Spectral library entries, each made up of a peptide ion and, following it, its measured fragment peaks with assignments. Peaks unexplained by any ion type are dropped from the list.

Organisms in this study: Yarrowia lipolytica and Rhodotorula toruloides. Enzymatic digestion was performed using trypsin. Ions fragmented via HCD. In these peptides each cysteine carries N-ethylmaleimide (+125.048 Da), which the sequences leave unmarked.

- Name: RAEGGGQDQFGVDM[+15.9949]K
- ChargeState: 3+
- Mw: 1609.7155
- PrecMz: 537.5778
120.0797=0.521 <F immonium>
129.1015=0.219 <y1-H2O>
244.0922=0.223 <int(QD)>
294.1479=0.327 <y2>
328.6588=0.170 <b7^2+>
357.1867=0.279 <b3>
377.6620=0.206 <b8-NH3^2+>
386.1718=0.404 <b8^2+>
409.1757=0.375 <y3>
414.2115=0.216 <b4>
471.2308=0.448 <b5>
501.2667=0.317 <y5-CH4SO>
508.2383=0.190 <y4>
528.2536=0.663 <b6>
531.5792=0.202 <prec-H2O^3+>
565.2648=1.000 <y5>
648.3326=0.308 <y6-CH4SO>
656.3102=0.738 <b7>
712.3331=0.778 <y6>
771.3395=0.571 <b8>
899.3981=0.664 <b9>
Confidence: very strong

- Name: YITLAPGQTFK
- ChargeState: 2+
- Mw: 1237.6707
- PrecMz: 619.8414
120.0797=0.025 <F immonium>
129.1013=0.047 <y1-H2O>
130.0852=0.028 <y1-NH3>
136.0745=0.361 <Y immonium>
147.1113=0.063 <y1>
187.1431=0.103 <int(IT-CO)>
197.1276=0.032 <int(IT-H2O)>
215.1378=0.133 <int(IT)>
249.1584=0.730 <a2>
277.1534=0.226 <b2>
283.1390=0.051 <int(PGQ)>
286.1748=0.074 <int(TLA)>
294.1812=0.030 <y2>
339.1827=0.026 <y6^2+>
360.1896=0.154 <b3-H2O>
374.7017=0.022 <y7^2+>
378.2015=0.168 <b3>
384.1861=0.047 <int(PGQT)>
395.2275=0.031 <y3>
473.2766=0.052 <b4-H2O>
491.2838=0.032 <b4>
531.2546=0.043 <int(PGQTF)>
544.3091=0.029 <b5-H2O>
580.3054=0.051 <y5>
610.8354=0.042 <prec-H2O^2+>
659.3482=0.058 <y6-H2O>
677.3600=1.000 <y6>
730.3903=0.028 <y7-H2O>
748.3970=0.497 <y7>
861.4796=0.187 <y8>
962.5270=0.831 <y9>
1075.6036=0.024 <y10>
Confidence: very strong